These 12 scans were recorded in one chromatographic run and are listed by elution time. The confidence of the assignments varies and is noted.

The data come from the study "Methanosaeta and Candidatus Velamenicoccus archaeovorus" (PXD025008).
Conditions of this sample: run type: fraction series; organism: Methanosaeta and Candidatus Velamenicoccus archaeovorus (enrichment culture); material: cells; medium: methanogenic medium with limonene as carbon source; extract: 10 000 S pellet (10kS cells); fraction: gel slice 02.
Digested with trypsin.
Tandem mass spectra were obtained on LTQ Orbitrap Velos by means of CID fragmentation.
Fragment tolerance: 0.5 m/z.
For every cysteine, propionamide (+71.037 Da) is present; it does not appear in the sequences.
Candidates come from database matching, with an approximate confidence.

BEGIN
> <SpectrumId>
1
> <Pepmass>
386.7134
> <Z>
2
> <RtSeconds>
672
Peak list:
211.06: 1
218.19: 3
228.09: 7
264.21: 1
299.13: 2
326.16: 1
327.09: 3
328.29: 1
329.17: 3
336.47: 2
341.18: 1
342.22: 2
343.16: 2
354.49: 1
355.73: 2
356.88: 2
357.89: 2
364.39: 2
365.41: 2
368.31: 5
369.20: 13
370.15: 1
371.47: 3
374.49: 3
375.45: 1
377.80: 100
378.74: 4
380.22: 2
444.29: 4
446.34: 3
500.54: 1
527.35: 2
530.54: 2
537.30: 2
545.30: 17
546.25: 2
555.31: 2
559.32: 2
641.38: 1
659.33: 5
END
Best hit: INTPEAK
Match confidence: 65%
Runners-up: none of these (35%)
Fragment matches: 218.19 (y2); 444.29 (y4); 545.30 (y5); 659.33 (y6); 228.09 (b2); 555.31 (b5); 537.30 (b5-H2O); 377.80 (prec-H2O 2+); 546.25 (y5 isotope)

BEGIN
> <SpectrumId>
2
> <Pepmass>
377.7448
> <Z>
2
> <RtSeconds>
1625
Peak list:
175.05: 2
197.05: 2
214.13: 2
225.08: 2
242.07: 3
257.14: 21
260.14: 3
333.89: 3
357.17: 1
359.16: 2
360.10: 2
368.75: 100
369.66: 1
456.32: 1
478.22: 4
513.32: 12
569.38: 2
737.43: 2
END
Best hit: QIPGVLK
Match confidence: 65%
Runners-up: none of these (35%)
Fragment matches: 260.14 (y2); 359.16 (y3); 513.32 (y5); 257.14 (y5 2+); 225.08 (b2-NH3); 478.22 (b5-NH3); 214.13 (a2); 368.75 (prec-H2O 2+)

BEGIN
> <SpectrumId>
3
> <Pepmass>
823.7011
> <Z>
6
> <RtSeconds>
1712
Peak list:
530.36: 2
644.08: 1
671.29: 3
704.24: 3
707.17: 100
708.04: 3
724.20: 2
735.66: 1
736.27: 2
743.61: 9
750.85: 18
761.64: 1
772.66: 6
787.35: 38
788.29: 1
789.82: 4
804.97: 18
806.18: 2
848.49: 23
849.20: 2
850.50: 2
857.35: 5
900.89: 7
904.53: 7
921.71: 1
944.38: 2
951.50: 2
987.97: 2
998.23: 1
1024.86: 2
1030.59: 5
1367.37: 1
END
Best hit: no confident match

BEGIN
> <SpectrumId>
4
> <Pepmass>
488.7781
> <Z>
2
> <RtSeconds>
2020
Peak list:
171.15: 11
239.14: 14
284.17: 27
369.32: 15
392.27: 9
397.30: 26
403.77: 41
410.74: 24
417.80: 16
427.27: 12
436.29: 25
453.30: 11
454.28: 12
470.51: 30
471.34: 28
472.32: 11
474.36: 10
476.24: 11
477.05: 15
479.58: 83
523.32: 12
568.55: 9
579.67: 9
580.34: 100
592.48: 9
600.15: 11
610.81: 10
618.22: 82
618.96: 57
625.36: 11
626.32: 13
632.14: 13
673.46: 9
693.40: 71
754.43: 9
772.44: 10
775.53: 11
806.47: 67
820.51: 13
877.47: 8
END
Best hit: VALEGTMKK
Match confidence: 65%
Runners-up: none of these (35%)
Fragment matches: 693.40 (y6); 806.47 (y7); 403.77 (y7 2+); 877.47 (y8); 171.15 (b2); 284.17 (b3); 470.51 (b5); 479.58 (prec-H2O 2+)

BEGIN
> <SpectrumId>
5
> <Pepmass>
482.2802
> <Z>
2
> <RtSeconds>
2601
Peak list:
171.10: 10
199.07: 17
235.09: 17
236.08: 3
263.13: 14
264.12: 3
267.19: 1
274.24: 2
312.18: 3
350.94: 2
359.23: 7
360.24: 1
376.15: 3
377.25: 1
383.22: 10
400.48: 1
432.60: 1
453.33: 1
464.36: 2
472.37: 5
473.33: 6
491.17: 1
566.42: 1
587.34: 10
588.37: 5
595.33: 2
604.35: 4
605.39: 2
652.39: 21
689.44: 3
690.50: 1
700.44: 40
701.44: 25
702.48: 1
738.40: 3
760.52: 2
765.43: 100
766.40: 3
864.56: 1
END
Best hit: VVIGDYLGK
Match confidence: 75%
Runners-up: none of these (25%)
Fragment matches: 652.39 (y6); 765.43 (y7); 383.22 (y7 2+); 199.07 (b2); 312.18 (b3); 171.10 (a2); 473.33 (prec-H2O 2+); 766.40 (y7 isotope)

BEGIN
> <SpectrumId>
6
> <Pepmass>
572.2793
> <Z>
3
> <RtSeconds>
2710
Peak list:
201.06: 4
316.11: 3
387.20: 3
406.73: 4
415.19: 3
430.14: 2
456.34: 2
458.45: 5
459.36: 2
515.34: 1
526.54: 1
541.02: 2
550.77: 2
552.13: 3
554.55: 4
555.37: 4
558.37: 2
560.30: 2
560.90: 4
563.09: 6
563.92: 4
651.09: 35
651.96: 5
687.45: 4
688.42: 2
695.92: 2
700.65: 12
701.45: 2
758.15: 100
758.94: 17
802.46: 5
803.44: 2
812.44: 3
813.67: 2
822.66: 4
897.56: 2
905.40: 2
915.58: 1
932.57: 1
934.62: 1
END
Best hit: AEDVYGYTRDELVGK
Match confidence: 90%
Runners-up: none close
Monoisotopic mass: 1713.8210 Da
Fragment matches: 651.09 (y11 2+); 700.65 (y12 2+); 758.15 (y13 2+); 822.66 (y14 2+); 201.06 (b2); 316.11 (b3); 415.19 (b4); 387.20 (a4)

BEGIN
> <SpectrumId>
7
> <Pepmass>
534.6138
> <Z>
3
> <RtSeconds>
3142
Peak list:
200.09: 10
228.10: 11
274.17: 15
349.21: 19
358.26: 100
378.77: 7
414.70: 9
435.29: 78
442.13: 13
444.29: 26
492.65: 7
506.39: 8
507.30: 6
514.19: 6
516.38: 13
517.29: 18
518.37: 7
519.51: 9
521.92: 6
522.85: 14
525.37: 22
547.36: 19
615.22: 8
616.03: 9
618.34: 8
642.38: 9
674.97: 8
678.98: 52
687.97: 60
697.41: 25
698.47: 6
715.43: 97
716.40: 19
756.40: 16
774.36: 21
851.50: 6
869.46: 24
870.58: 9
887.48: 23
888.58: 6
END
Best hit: NISWTATLPAGTDVR
Match confidence: 90%
Runners-up: none close
Monoisotopic mass: 1600.8209 Da
Fragment matches: 274.17 (y2); 547.36 (y5); 618.34 (y6); 715.43 (y7); 358.26 (y7 2+); 414.70 (y8 2+); 687.97 (y13 2+); 228.10 (b2); 774.36 (b7); 887.48 (b8); 444.29 (b8 2+); 697.41 (y7-H2O); 349.21 (y7-H2O 2+); 678.98 (y13-H2O 2+); 756.40 (b7-H2O); 378.77 (b7-H2O 2+); 869.46 (b8-H2O); 435.29 (b8-H2O 2+); 519.51 (b10-H2O 2+); 200.09 (a2); 698.47 (y7-H2O isotope); 716.40 (y7 isotope); 870.58 (b8-H2O isotope); 888.58 (b8 isotope)

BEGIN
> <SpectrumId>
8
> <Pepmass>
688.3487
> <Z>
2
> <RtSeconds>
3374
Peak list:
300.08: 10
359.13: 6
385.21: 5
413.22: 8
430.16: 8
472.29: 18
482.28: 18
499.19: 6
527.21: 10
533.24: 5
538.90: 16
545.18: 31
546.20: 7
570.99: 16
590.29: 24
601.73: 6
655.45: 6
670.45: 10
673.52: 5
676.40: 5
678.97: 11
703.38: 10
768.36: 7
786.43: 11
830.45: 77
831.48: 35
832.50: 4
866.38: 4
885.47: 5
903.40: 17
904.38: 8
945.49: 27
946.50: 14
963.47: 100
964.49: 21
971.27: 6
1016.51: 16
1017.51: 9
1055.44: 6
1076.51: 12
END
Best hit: EGILPYLGPDCK
Match confidence: 99%
Runners-up: none close
Monoisotopic mass: 1374.6853 Da
Fragment matches: 533.24 (y4); 590.29 (y5); 703.38 (y6); 866.38 (y7); 963.47 (y8); 1076.51 (y9); 538.90 (y9 2+); 300.08 (b3); 413.22 (b4); 673.52 (b6); 786.43 (b7); 1055.44 (b10); 945.49 (y8-H2O); 655.45 (b6-H2O); 768.36 (b7-H2O); 385.21 (a4); 482.28 (a5 or y8 2+); 946.50 (y8-H2O isotope); 964.49 (y8 isotope)

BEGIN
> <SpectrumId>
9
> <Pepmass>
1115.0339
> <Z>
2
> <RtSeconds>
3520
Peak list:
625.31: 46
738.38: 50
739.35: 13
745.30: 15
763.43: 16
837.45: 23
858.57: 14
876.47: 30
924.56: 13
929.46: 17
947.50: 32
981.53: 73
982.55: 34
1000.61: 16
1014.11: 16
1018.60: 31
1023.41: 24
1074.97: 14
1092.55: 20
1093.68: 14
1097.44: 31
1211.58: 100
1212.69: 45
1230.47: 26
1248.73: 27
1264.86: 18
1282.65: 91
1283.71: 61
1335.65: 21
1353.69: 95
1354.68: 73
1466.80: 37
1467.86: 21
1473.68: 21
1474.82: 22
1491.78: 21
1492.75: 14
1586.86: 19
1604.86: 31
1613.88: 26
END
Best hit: ALSGSEAM(+15.99)IAATEGSVITDDFK
Match confidence: 99%
Runners-up: none close
Monoisotopic mass: 2228.0518 Da
Fragment matches: 625.31 (y5); 738.38 (y6); 837.45 (y7); 924.56 (y8); 981.53 (y9); 1211.58 (y11); 1282.65 (y12); 1353.69 (y13); 1466.80 (y14); 1613.88 (y15); 763.43 (b8); 876.47 (b9); 947.50 (b10); 1018.60 (b11); 1248.73 (b13); 1491.78 (b16); 1604.86 (b17); 1092.55 (y10-H2O); 1335.65 (y13-H2O); 1014.11 (y20-H2O 2+); 745.30 (b8-H2O); 858.57 (b9-H2O); 929.46 (b10-H2O); 1000.61 (b11-H2O); 1473.68 (b16-H2O); 1586.86 (b17-H2O); 739.35 (y6 isotope); 982.55 (y9 isotope); 1093.68 (y10-H2O isotope); 1212.69 (y11 isotope); 1283.71 (y12 isotope); 1354.68 (y13 isotope); 1467.86 (y14 isotope); 1474.82 (b16-H2O isotope); 1492.75 (b16 isotope)

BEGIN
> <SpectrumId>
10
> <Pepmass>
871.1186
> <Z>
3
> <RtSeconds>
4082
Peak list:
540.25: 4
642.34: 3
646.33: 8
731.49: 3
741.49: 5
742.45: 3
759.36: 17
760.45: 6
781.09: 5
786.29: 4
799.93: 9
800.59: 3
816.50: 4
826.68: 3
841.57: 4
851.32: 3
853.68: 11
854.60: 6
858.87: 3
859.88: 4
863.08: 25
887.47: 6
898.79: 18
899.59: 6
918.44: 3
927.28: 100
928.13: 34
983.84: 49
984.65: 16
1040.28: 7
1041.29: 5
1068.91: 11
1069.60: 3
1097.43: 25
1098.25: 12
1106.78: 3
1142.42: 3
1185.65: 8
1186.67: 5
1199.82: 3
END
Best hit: unassigned

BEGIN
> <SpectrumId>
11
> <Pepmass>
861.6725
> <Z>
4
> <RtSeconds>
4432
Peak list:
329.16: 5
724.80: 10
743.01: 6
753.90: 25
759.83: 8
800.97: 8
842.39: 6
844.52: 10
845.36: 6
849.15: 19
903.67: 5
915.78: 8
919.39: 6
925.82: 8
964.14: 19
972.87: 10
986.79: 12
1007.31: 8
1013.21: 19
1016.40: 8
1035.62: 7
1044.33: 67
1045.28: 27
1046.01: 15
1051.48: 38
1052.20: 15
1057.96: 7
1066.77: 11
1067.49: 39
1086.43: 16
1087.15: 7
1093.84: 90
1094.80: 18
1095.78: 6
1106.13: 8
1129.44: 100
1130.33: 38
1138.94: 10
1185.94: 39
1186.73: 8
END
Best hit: no confident match

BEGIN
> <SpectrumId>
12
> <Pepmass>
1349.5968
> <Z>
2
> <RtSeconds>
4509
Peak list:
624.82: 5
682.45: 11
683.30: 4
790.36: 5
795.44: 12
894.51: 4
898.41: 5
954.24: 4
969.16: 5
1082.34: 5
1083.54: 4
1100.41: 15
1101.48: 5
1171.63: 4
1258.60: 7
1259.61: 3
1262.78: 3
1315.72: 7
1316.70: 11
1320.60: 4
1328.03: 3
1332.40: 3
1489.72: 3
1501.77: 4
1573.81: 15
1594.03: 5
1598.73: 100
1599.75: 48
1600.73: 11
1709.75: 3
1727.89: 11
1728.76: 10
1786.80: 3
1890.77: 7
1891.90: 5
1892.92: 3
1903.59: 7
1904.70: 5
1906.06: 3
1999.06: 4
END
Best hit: VMADDFEYEPWGSYNVIGFMAEK
Match confidence: 99%
Runners-up: none close
Monoisotopic mass: 2697.1767 Da
Fragment matches: 682.45 (y6); 795.44 (y7); 894.51 (y8); 1171.63 (y10); 1258.60 (y11); 1315.72 (y12); 1501.77 (y13); 1598.73 (y14); 1727.89 (y15); 1890.77 (y16); 1100.41 (b9); 1903.59 (b16); 1709.75 (y15-H2O); 790.36 (b7-H2O); 1082.34 (b9-H2O); 1786.80 (b15-H2O); 683.30 (y6 isotope); 1101.48 (b9 isotope); 1259.61 (y11 isotope); 1599.75 (y14 isotope); 1728.76 (y15 isotope); 1891.90 (y16 isotope); 1904.70 (b16 isotope)